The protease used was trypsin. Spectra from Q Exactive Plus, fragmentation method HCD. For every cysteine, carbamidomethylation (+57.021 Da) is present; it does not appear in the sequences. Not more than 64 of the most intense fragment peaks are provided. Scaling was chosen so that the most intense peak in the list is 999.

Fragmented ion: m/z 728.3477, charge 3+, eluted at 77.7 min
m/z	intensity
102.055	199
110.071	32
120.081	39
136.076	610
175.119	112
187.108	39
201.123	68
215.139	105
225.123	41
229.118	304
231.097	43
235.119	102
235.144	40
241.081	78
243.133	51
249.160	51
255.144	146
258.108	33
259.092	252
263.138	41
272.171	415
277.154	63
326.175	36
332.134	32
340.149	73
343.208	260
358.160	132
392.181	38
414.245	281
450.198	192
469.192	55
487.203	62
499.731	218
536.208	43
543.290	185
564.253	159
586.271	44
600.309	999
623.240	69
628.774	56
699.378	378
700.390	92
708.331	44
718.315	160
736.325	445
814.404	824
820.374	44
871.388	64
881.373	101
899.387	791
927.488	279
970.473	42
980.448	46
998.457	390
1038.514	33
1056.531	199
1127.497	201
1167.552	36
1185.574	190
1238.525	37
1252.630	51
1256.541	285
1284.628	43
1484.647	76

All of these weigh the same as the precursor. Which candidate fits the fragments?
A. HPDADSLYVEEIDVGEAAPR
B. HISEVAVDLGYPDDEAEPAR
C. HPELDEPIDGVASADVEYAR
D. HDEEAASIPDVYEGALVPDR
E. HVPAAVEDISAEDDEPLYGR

The peptide is HPDADSLYVEEIDVGEAAPR (A).

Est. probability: 99%
Marked peaks:
102.055: imm(E)
110.071: imm(H)
136.076: imm(Y)
175.119: y1+
201.123: SL internal
215.139: EI-CO internal
225.123: EI-H2O internal
229.118: VE internal
231.097: EE-CO internal
235.119: b2+
235.144: YV-CO internal
241.081: EE-H2O internal
243.133: EI internal
249.160: LY-CO internal
255.144: y2-NH3+
258.108: GEA internal
259.092: EE internal
263.138: YV internal
272.171: y2+
277.154: LY internal
332.134: b3-H2O+
340.149: VEE-H2O internal
343.208: y3+
358.160: VEE internal
392.181: YVE internal
414.245: y4+
450.198: b8++
487.203: EEID internal
499.731: b9++
536.208: b5+
543.290: y5+
564.253: b10++
600.309: y6+
623.240: b6+
628.774: b11++
699.378: y7+
708.331: a7+
718.315: b7-H2O+
736.325: b7+
814.404: y8+
871.388: a8+
881.373: b8-H2O+
899.387: b8+
927.488: y9+
980.448: b9-H2O+
998.457: b9+
1038.514: y10-H2O+
1056.531: y10+
1127.497: b10+
1167.552: y11-H2O+
1185.574: y11+
1238.525: b11-H2O+
1256.541: b11+
1484.647: b13+